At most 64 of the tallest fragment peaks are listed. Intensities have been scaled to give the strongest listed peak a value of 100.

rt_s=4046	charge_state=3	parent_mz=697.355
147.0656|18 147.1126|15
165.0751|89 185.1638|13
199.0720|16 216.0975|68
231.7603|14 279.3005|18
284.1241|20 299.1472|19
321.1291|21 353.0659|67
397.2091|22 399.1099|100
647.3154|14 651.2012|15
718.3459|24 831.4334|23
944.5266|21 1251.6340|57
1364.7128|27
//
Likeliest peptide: NTNPDAILGSYLLATHFDK
Confidence: very likely, 90%
Theoretical neutral mass: 2089.0480 Da
Explained intensity: 45%
Cleavages seen: 8 of 18
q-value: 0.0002
From protein: Serine/threonine-protein kinase TOR1 (TOR1, P35169)
Residues: 1728-1746
Neutral mass: 2089.043 Da
Order taken from the database: N1-T2, N3-I7, G9-Y11, T15-D18
Annotation: {"147.1126": "y(1)", "199.0720": "b(2)-NH3", "216.0975": "b(2)", "284.1241": "PDA internal", "397.2091": "PDAI internal", "647.3154": "y(5)", "718.3459": "y(6)", "831.4334": "y(7)", "944.5266": "y(8)", "1251.6340": "y(11)", "1364.7128": "y(12)"}

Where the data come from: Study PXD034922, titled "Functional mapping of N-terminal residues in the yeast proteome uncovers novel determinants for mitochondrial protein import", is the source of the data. The sample originates from Saccharomyces cerevisiae. Sample conditions: strain: BY4741; material: cells; genotype: NAT3-protein A tagged; treatment: bait Nat3p (NatB); extract: IgG affinity purification of translating ribosomes (sel-TRAP). enzyme=trypsin. Note that the data were acquired on Q Exactive with HCD fragmentation.